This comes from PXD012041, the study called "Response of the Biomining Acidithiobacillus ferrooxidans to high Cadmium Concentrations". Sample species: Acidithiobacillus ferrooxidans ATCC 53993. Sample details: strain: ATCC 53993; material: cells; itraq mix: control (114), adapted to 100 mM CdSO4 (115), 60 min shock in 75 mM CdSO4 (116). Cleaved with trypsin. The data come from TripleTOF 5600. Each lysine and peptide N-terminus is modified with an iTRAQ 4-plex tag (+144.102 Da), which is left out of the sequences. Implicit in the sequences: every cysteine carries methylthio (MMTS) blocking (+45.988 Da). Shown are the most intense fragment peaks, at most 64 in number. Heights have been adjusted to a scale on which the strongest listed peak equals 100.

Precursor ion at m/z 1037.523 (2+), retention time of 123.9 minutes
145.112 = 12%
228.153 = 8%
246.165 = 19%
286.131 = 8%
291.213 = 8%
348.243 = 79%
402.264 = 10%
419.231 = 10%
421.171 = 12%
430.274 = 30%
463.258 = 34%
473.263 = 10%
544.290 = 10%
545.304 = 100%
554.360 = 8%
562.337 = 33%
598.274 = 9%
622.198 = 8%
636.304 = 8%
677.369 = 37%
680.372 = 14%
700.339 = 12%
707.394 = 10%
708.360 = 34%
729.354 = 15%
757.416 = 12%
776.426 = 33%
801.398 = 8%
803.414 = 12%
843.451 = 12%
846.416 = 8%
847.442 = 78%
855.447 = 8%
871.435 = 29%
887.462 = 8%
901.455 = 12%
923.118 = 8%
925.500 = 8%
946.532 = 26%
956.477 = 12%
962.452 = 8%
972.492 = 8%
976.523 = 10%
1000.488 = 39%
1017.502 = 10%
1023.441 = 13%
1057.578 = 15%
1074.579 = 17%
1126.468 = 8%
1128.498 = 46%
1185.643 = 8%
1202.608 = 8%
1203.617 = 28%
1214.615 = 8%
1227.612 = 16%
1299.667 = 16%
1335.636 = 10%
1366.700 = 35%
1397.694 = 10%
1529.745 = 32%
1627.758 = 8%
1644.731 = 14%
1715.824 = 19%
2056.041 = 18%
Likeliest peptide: TLADYYEQVAVDVDGK
Certainty: 0.99
Other candidates: none found
Modifications: only the fixed ones; Elemental formula: C87[13C]6H144N20[15N]2O31; Calculated mass: 2073.0510 Da; Share of listed intensity explained: 57%; Bond coverage: 14 of 15; Species: Acidithiobacillus ferrooxidans; Observed mass: 2073.031 Da; Stretches of unproven order: T1-L2
Explained peaks:
mz,ion
291.213,y1
348.243,y2
463.258,y3
562.337,y4
677.369,y5
776.426,y6
946.532,y8
1074.579,y9
1203.617,y10
1366.700,y11
1529.745,y12
1715.824,y14
430.274,b3
545.304,b4
708.360,b5
871.435,b6
1000.488,b7
1227.612,b9
1397.694,b11
1057.578,y9-NH3
1185.643,y10-H2O
1627.758,y13-NH3
680.372,a5
421.171,int(YEQ)